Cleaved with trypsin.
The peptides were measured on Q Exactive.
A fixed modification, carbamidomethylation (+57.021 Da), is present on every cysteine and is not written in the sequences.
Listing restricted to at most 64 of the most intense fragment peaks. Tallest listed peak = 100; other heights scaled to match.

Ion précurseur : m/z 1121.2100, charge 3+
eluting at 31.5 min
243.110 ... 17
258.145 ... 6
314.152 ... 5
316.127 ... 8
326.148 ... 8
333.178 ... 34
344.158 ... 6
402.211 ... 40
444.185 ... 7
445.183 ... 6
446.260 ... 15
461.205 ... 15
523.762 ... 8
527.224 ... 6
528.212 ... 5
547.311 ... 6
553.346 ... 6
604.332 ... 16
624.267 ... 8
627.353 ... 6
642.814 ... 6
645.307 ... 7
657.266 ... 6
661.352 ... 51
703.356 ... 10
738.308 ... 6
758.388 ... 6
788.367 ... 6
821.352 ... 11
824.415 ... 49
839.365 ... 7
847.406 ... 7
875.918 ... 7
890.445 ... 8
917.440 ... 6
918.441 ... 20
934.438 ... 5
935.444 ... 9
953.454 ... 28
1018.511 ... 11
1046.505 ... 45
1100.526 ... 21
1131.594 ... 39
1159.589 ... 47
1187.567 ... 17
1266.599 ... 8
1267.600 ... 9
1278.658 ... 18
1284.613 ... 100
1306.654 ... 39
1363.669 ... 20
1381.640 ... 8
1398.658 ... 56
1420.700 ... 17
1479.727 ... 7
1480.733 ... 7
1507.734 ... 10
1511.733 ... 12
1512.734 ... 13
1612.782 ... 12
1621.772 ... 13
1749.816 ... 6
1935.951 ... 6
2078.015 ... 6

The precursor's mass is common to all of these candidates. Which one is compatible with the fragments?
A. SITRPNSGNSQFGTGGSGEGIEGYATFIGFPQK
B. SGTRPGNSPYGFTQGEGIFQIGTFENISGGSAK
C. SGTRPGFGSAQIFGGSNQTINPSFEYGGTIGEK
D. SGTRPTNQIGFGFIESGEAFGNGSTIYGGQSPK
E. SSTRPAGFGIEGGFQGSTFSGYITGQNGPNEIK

The peptide is SGTRPGFGSAQIFGGSNQTINPSFEYGGTIGEK (C). Match counts for b and y ions: 1 for A, 2 for B, 29 for C, 6 for D and 2 for E.

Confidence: 99%
Explained peaks:
ion	m/z
NQ internal	243.11
y2-H2O	258.15
GGSN internal	316.13
NQT-H2O internal	326.15
y3	333.18
NQT internal	344.16
b4	402.21
y4	446.26
PSFE internal	461.21
b11++	523.76
y5	547.31
y6	604.33
PSFEY internal	624.27
y12++	642.81
y7	661.35
b7	703.36
y8	824.42
b9	847.41
a10	890.45
b19-NH3++	917.44
b10	918.44
y9-H2O	935.44
y9	953.45
a11	1018.51
b11	1046.51
y10	1100.53
a12	1131.59
b12	1159.59
y11	1187.57
y12-H2O	1266.60
y12-NH3	1267.60
a13	1278.66
y12	1284.61
b13	1306.65
b14	1363.67
y13-NH3	1381.64
y13	1398.66
b15	1420.70
y29++	1480.73
b16	1507.73
y14	1511.73
y14 isotope	1512.73
y15	1612.78
b17	1621.77
b18	1749.82
b21	2078.02